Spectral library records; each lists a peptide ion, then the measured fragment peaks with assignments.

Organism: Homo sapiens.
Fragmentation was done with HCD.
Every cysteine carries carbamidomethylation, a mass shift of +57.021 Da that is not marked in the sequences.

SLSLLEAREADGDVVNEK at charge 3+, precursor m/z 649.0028
101.071 ... 4
102.055 ... 10 <immonium E>
104.053 ... 2
110.072 ... 11
120.081 ... 12
128.107 ... 2
129.102 ... 24 <y1-H2O+>
130.086 ... 13 <y1-NH3+>
136.076 ... 27
147.113 ... 20 <y1+>
155.117 ... 2
157.097 ... 2
157.133 ... 31
159.092 ... 2
171.113 ... 2
173.128 ... 100 <a2+>
183.113 ... 6 <b2-H2O+>
185.129 ... 50
187.071 ... 2
187.108 ... 2
199.107 ... 3
201.123 ... 39 <b2+>
215.139 ... 2
226.083 ... 2
226.119 ... 2
226.155 ... 2
227.103 ... 7
229.117 ... 4
235.143 ... 10
243.134 ... 4
244.093 ... 5 <int(ADG)>
244.165 ... 12
258.143 ... 8 <y2-H2O+>
263.139 ... 4
270.145 ... 14 <b3-H2O+>
276.155 ... 4 <y2+>
288.155 ... 8 <b3+>
314.171 ... 40
314.206 ... 2 <int(LSL)>
355.235 ... 2
373.174 ... 7 <y3-NH3+>
383.229 ... 4 <b4-H2O+>
385.243 ... 2
390.198 ... 14 <y3+>
413.238 ... 6
442.721 ... 10
448.202 ... 4
470.262 ... 6
489.265 ... 5 <y4+>
512.236 ... 2
588.337 ... 8 <y5+>
623.301 ... 2
631.354 ... 2
643.324 ... 4 <prec-NH3+++>
651.819 ... 9 <y12++>
658.341 ... 28
660.338 ... 3
672.300 ... 2
715.302 ... 2
716.339 ... 16 <y13++>
738.318 ... 2
747.365 ... 2
760.387 ... 8 <y7+>
761.379 ... 4
766.361 ... 1
772.881 ... 22 <y14++>
785.380 ... 3
787.386 ... 1
794.355 ... 2
814.352 ... 2
822.402 ... 2
829.423 ... 11 <y15++>
844.341 ... 2
853.881 ... 5
855.408 ... 2
864.433 ... 7 <y16-NH3++>
872.939 ... 46 <y16++>
873.440 ... 55 <y16++ iso1>
875.409 ... 2 <y8+>
880.875 ... 2
881.375 ... 3
884.435 ... 61
913.428 ... 2
931.913 ... 6
944.450 ... 2
953.452 ... 1
957.425 ... 5
983.512 ... 7
984.497 ... 6
985.500 ... 7
1009.535 ... 2
1042.479 ... 4
1044.970 ... 2
1045.468 ... 3
1088.495 ... 3
1088.989 ... 5
1112.536 ... 5
1157.544 ... 10
1256.601 ... 6
1355.670 ... 5
Probability correct: 99%

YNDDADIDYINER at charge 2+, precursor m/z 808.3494
116.071 ... 5
120.081 ... 10
120.615 ... 5
126.991 ... 6
129.103 ... 11
136.076 ... 100 <immonium Y>
141.066 ... 8
141.521 ... 6
173.129 ... 30
173.298 ... 7
175.119 ... 18 <y1+>
201.123 ... 15
226.119 ... 8
228.134 ... 68 <int(IN)>
230.078 ... 10 <int(ND)>
233.092 ... 16
246.144 ... 8
249.677 ... 9
261.087 ... 14 <b2-NH3+>
277.139 ... 8
278.114 ... 16 <b2+>
327.203 ... 21
485.307 ... 93
491.140 ... 16 <b4-NH3+>
531.286 ... 16 <y4+>
550.778 ... 11
564.453 ... 11
666.429 ... 22
694.348 ... 68 <y5+>
757.359 ... 13
774.859 ... 13
790.370 ... 11
810.385 ... 36
855.516 ... 14
922.464 ... 22 <y7+>
923.452 ... 17
955.563 ... 84
1037.484 ... 86 <y8+>
1054.619 ... 21
1055.642 ... 23
1106.520 ... 13
1108.530 ... 35 <y9+>
1223.552 ... 17 <y10+>
1262.574 ... 19
1338.583 ... 58 <y11+>
1340.618 ... 16
1452.638 ... 15 <y12+>
1499.960 ... 16
1539.138 ... 14
Probability correct: 99%